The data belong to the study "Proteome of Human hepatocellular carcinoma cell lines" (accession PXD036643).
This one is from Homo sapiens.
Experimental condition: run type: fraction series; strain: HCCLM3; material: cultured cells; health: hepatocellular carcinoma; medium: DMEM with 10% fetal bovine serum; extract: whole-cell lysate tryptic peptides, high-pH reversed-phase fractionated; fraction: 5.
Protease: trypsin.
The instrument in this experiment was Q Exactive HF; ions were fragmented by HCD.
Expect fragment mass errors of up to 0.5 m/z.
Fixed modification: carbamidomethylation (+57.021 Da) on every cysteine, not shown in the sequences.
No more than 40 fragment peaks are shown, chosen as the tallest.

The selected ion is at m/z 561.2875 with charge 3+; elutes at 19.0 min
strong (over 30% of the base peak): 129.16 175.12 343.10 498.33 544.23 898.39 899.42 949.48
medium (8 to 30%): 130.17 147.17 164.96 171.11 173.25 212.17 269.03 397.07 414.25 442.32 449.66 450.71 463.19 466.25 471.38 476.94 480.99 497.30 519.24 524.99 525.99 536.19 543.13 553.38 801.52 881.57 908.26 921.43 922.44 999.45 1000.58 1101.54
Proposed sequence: LKPNMVTPGHACTQK
Match probability: 85%
Close rivals: -
PTMs: only the fixed ones | Elemental formula: C71H120N22O21S2 | Calculated mass: 1680.8440 Da | Precursor error: -2.0 ppm | Explained intensity: 35% | Bonds covered: 6 of 14 | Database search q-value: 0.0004 | Organism: Homo sapiens | Observed mass: 1680.841 Da | Stretches of unproven order: L1-K2, P3-V6, G9-A11, C12-Q14
Interpreted peaks: 147.17 y1, 536.19 y4, 801.52 y7, 898.39 y8, 449.66 y8^2+, 999.45 y9, 480.99 y13^3+, 881.57 b8, 129.16 y1-18, 519.24 y4-17, 899.42 y8 iso1, 1000.58 y9 iso1